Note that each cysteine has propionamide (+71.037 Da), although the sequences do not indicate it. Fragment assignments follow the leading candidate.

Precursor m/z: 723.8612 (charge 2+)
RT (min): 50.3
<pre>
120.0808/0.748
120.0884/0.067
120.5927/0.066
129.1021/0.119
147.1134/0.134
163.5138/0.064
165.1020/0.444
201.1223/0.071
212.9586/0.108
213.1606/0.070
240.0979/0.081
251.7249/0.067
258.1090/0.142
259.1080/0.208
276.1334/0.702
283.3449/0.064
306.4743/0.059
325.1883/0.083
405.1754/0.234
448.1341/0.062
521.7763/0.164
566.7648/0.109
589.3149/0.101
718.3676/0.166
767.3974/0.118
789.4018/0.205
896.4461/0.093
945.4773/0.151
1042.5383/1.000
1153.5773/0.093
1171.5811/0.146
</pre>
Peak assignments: 120.0808 = imm(F), 129.1021 = y1-H2O, 147.1134 = y1, 240.0979 = internal QE-H2O, 258.1090 = internal QE, 259.1080 = b2-NH3, 276.1334 = b2, 325.1883 = internal PGVA, 405.1754 = b3, 521.7763 = y10 2+, 589.3149 = y5, 718.3676 = y6, 789.4018 = y7, 945.4773 = y9, 1042.5383 = y10, 1153.5773 = y11-H2O, 1171.5811 = b11
First choice: FQEPGVAEAELEK (prob. 0.99)
Modified residues: none
Formula: C64H99N15O23
Mass error: +2.8 ppm
Precursor neutral mass: 1445.708 Da

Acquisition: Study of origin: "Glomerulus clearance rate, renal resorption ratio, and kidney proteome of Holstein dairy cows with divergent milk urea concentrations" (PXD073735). Source species: Bos taurus. Recorded for this sample: strain: German Holstein; material: kidney cortex and medulla; medium: total mixed ration, 15% crude protein. Enzyme: trypsin. The mass spectrometer used for acquisition was Q Exactive HF.